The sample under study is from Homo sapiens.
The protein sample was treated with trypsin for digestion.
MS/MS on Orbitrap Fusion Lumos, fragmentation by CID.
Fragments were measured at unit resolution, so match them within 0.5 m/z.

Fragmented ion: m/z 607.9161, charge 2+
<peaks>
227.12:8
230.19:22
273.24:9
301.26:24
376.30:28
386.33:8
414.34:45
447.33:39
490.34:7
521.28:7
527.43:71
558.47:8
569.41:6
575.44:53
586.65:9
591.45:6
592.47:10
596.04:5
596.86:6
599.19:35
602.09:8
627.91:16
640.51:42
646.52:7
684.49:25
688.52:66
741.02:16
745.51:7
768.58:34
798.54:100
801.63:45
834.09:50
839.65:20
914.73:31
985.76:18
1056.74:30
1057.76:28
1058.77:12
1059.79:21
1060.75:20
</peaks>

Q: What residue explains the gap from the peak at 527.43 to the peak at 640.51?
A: They sit 113.08 apart, and that matches leucine or isoleucine (L/I) (residue mass 113.08).

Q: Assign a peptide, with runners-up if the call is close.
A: [TMT6plex]-ALLLQAK[TMT6plex]
ID confidence: 99%

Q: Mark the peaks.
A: 273.24 (a1), 301.26 (b1), 376.30 (y1), 386.33 (a2), 414.34 (b2), 447.33 (y2), 527.43 (b3), 558.47 (y3-NH3), 575.44 (y3), 599.19 (p-H2O++), 640.51 (b4), 688.52 (y4), 768.58 (b5), 801.63 (y5), 839.65 (b6), 914.73 (y6)

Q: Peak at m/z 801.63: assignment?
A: The annotation at m/z 801.63 is y5, which stands for the last 5 residues (LLQAK), charge 1+.

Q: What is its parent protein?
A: Metaxin-1 (MTX1, Q13505), residues 357 to 363 (other genes whose proteins hold it: 1).

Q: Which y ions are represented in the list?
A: y1, y2, y3, y4, y5 and y6.

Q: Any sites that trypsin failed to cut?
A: None present.